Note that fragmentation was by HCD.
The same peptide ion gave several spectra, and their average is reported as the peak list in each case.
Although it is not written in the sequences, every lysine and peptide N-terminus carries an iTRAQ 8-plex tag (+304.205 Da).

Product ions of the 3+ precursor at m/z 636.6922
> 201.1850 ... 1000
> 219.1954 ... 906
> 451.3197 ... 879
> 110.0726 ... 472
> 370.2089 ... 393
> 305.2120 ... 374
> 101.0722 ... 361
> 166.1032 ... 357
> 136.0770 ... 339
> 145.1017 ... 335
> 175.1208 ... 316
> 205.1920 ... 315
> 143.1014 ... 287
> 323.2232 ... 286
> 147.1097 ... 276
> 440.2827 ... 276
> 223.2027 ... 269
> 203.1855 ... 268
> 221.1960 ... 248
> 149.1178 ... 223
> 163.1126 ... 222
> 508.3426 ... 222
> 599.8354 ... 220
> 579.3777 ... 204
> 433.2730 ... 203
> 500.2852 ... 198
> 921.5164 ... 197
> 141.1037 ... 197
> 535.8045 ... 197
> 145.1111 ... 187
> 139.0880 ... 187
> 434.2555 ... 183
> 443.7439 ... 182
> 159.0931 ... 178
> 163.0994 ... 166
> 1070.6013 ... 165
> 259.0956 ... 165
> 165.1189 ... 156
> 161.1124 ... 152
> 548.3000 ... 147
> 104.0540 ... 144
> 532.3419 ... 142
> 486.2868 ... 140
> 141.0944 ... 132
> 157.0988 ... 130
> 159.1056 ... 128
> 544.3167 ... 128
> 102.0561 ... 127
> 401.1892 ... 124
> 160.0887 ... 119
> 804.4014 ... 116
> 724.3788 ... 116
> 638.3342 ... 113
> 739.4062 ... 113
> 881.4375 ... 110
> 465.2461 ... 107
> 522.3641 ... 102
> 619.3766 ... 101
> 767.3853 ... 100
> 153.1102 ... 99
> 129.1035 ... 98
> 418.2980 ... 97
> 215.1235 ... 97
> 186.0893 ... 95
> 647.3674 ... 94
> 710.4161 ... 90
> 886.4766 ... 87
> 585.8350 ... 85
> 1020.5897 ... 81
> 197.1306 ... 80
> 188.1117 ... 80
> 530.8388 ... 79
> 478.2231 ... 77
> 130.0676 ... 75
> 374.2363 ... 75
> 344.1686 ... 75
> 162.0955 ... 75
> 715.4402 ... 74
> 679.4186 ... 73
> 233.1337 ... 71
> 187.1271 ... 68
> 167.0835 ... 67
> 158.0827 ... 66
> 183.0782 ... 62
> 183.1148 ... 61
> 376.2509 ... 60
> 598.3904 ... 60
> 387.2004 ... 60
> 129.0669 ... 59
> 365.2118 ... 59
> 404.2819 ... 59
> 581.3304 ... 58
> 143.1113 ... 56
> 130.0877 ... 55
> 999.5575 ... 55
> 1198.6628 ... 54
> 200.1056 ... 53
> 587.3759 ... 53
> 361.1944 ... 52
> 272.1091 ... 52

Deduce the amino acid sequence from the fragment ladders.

Given a precursor m/z of 636.6922 and a charge of 3+, the neutral mass equals 1907.055 Da.

Stepping through the y ions from the C-terminus, beginning from water plus a proton (19.018):
y1 451.3197: +432.3019 = K(+304.21)
y2 508.3426: +57.0229 = G
y3 579.3777: +71.0351 = A
y4 710.4161: +131.0384 = M
Going from the last y ion to the whole peptide (MH+): 1197.65 = a gap, not read here

With a proton (1.007) as the starting point, the b ladder from the N-terminus reads:
b 739.4062: +738.3989 = a gap, not read here
b 886.4766: +147.0704 = F
b 999.5575: +113.0809 = L/I
b 1070.6013: +71.0438 = A
b 1198.6628: +128.0615 = Q

These singly charged ions give only part of the sequence: <738.3989>FLAQMAGK. Leu and Ile weigh the same, so both are written L.

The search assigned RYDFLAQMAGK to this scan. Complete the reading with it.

The gap of 738.3989 is [iTRAQ8plex]-RYD, calculated 738.397.
Total: 1907.055 Da calculated, 1907.055 Da from the precursor.

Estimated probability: 99%
Ions assigned:
imm Q: 101.0722
imm M: 104.0540
imm Y: 136.0770
cleaved tag: 305.2120
b3^2: 370.2089
b4^2: 443.7439
y1: 451.3197
b5^2: 500.2852
y2: 508.3426
b6^2: 535.8045
y3: 579.3777
b7^2: 599.8354
y4: 710.4161
y10^2: 724.3788
b3: 739.4062
b4: 886.4766
b5: 999.5575
b6: 1070.6013
b7: 1198.6628